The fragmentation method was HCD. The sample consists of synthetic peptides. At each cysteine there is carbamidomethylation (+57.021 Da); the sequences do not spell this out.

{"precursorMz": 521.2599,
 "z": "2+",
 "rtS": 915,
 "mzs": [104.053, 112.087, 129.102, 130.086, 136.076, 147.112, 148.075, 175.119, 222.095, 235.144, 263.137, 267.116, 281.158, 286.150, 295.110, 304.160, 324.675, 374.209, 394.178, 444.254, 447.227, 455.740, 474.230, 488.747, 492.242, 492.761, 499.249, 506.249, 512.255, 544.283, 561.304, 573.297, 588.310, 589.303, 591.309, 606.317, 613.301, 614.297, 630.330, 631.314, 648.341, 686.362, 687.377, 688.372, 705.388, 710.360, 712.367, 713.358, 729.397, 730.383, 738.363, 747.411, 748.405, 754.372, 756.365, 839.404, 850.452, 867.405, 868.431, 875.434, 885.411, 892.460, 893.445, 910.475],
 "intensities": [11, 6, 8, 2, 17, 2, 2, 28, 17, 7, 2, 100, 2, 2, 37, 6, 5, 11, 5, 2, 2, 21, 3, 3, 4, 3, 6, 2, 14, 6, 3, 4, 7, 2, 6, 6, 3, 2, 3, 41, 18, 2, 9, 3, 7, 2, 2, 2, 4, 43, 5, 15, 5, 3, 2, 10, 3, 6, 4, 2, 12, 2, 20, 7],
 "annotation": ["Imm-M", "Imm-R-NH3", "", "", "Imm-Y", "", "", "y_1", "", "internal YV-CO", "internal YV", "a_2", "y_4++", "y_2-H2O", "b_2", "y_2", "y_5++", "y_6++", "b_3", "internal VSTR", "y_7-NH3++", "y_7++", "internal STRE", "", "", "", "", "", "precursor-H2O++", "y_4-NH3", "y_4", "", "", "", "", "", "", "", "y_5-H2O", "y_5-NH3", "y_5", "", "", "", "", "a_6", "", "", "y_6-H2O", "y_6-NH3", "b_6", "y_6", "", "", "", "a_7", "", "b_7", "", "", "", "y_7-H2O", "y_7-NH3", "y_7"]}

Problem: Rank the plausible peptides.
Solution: MYVSTRER, 0.99

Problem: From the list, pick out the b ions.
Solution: b2, b3, b6 and b7.